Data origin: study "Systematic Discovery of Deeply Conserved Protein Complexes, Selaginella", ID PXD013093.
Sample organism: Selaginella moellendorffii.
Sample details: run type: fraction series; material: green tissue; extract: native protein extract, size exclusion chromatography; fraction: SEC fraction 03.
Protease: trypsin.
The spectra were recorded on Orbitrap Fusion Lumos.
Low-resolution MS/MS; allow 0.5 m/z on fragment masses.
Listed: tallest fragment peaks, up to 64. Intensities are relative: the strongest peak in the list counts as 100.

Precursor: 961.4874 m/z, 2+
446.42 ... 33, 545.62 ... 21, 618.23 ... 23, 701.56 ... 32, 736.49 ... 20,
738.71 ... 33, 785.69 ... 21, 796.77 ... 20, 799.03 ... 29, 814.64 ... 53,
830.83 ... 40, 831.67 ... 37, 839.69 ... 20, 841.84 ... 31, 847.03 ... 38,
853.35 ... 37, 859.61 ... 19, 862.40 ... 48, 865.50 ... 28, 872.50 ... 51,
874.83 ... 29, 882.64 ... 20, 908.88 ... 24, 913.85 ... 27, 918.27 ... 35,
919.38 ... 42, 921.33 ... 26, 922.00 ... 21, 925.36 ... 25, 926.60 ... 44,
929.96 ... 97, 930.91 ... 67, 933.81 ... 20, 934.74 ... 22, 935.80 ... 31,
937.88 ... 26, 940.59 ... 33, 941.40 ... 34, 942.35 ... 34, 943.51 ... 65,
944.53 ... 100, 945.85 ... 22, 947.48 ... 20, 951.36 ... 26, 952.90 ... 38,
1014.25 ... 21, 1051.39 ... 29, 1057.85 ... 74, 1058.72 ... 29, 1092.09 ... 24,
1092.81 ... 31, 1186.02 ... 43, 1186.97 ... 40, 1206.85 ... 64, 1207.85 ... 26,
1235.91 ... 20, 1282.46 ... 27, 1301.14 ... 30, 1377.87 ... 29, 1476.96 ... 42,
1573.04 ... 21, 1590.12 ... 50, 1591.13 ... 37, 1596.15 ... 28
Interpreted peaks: 446.42: y4; 545.62: y5; 830.83: y8; 929.96: y9; 1057.85: y10; 1186.02: y12; 1301.14: y13; 862.40: y16^2; 865.50: b8; 1092.81: b10; 1377.87: b13; 1476.96: b14; 1590.12: b15; 1573.04: b15-17; 952.90: prec-18^2; 930.91: y9+i; 1058.72: y10+i; 1186.97: y12+i; 1591.13: b15+i
Top candidate: AQQFM(ox)DGAQVDGLVISVK, secure, 99%
Modifications: oxidation on M5
Formula: C83H136N22O28S
Monoisotopic mass: 1920.9615 Da
Mass error: -0.7 ppm
Backbone bonds with an ion: 9 of 17
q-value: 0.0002
Order taken from the database: A1-Q2, Q3-M5, G7-A8, D11-L13, S16-K18